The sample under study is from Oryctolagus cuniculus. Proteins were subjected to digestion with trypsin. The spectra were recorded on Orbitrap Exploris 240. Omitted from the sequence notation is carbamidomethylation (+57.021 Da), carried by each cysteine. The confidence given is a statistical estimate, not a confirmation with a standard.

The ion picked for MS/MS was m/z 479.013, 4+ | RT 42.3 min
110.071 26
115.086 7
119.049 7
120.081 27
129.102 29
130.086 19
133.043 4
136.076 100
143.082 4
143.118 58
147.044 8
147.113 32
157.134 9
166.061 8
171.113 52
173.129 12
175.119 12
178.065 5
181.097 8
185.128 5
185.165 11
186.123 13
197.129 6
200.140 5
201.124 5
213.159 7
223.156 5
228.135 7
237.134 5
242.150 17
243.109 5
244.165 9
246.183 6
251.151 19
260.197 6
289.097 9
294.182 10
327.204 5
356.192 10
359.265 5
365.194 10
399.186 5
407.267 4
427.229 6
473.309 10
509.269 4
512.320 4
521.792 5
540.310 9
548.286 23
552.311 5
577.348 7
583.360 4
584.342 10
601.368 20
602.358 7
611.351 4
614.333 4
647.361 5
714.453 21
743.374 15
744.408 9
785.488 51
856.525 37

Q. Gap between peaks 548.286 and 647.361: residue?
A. Peak-to-peak difference 99.075; matches valine (V), residue mass 99.068.

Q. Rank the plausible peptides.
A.
1. LHNLVKPSVDYVCQLK (99%)

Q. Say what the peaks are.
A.
* 110.07 = H immonium
* 129.10 = y1-H2O
* 130.09 = y1-NH3
* 133.04 = C(cam) immonium
* 136.08 = Y immonium
* 147.11 = y1
* 223.16 = a2
* 251.15 = b2
* 260.20 = y2
* 327.20 = int. NLV
* 365.19 = b3
* 399.19 = int. PSVD
* 509.27 = b13³⁺
* 548.29 = y4
* 552.31 = b10²⁺
* 577.35 = b5
* 647.36 = y5

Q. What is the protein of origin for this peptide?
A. Glutathione S-transferase LANCL1 (LANCL1, G1TE96), residues 240 to 255.

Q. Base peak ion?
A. The peak at m/z 136.076 is assigned to Y immonium, which represents the immonium ion of tyrosine.

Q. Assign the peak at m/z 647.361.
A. The peak at m/z 647.361 comes from y5, that is, the last 5 residues (VCQLK), charge 1+.

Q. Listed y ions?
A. y1, y2, y4 and y5.